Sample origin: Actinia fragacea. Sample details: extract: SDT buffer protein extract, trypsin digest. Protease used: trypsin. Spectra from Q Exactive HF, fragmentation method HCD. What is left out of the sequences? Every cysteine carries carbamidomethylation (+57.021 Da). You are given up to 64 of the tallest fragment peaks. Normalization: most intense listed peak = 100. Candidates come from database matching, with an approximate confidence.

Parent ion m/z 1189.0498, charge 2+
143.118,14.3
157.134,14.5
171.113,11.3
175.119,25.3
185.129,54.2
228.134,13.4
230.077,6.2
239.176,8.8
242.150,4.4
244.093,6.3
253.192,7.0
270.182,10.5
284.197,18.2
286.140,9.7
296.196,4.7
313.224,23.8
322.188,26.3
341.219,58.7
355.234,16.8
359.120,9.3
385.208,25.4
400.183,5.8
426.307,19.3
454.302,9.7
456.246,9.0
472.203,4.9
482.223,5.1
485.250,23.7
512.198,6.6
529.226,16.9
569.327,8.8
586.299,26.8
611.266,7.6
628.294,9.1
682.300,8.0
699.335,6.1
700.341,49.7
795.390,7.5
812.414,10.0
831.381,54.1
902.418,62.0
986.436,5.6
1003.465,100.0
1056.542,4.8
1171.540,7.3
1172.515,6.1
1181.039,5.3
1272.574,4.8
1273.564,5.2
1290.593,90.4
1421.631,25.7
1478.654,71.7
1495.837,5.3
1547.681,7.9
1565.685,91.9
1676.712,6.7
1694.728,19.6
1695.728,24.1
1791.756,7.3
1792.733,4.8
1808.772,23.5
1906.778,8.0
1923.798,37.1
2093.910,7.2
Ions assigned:
int. AV-CO	143.12
a2	157.13
int. AV	171.11
y1	175.12
b2	185.13
int. AVG	228.13
int. DN	230.08
int. NE	244.09
int. VGI	270.18
b3	284.20
int. GID	286.14
a4	313.22
y2	322.19
b4	341.22
int. DNE	359.12
int. VGID	385.21
int. GIDN	400.18
a5	426.31
b5	454.30
int. IDNE	472.20
y3	485.25
b6	569.33
y4	586.30
y5	700.34
b8-NH3	795.39
b8	812.41
y6	831.38
y7	902.42
y8-NH3	986.44
y8	1003.47
y9-NH3	1172.52
y10-H2O	1272.57
y10-NH3	1273.56
y10	1290.59
y11	1421.63
y12	1478.65
y13-H2O	1547.68
y13	1565.69
y14-H2O	1676.71
y14	1694.73
y14 13C	1695.73
y15-NH3	1791.76
y15	1808.77
y16-NH3	1906.78
y16	1923.80
y18	2093.91
Candidate sequences:
- IAVGIDNESGMTWTAMNTYFR [0.99]
Mods: none | Intensity explained: 89% | Cleavages seen: 18 of 20 | Protein match: Cytolysin tenebrosin-B (P30834) | Position in protein: 68-88